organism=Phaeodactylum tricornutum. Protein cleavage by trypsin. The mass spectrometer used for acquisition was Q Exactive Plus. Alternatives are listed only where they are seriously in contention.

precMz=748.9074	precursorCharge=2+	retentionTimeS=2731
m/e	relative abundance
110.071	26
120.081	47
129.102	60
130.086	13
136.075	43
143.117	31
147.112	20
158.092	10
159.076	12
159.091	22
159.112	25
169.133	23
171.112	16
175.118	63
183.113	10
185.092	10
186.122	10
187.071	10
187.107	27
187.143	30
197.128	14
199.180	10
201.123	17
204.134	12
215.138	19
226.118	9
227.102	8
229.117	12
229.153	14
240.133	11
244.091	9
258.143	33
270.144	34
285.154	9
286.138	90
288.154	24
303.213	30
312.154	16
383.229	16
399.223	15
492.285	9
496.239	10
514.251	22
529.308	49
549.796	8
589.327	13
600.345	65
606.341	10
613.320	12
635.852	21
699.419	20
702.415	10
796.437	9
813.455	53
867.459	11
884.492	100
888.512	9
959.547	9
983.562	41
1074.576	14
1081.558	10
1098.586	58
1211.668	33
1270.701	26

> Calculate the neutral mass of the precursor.
Computed: 1495.800 Da. Method: (m/z − 1.00728) × 2.

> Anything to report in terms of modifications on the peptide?
Nope.

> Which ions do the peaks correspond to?
  143.117 int. GI-CO
  158.092 y1-NH3
  171.112 int. GI
  175.118 y1
  201.123 int. LD-CO
  227.102 int. PE
  229.117 int. LD
  258.143 a3
  285.154 int. VAN
  286.138 b3
  303.213 y2
  399.223 b4
  492.285 y9^2
  496.239 b5-H2O
  514.251 b5
  529.308 y4
  549.796 y10^2
  600.345 y5
  606.341 y11^2
  613.320 b6
  699.419 y6
  796.437 y7-NH3
  813.455 y7
  867.459 y8-NH3
  884.492 y8
  983.562 y9
  1081.558 y10-NH3
  1098.586 y10
  1211.668 y11

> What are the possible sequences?
DGILDVANVAPEKR
P(correct): 0.99

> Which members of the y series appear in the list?
y1, y2, y4, y5, y6, y7, y8, y9, y10 and y11.